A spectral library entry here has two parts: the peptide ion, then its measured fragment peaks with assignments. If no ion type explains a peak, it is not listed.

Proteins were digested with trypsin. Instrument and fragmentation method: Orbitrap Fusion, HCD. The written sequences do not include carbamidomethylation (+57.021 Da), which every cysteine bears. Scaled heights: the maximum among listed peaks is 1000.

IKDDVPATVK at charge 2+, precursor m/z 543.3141
> 922.480 = 56 "b9-NH3"
> 844.440 = 314 "y8"
> 729.413 = 62 "y7"
> 614.386 = 76 "y6"
> 515.318 = 166 "y5"
> 486.771 = 203 "y9(2+)"
> 357.215 = 68 "b3"
> 242.186 = 73 "b2"
> 147.112 = 268 "y1"
> 130.086 = 153 "y1-NH3"
> 129.102 = 1000 "y1-H2O"
ID confidence: 99%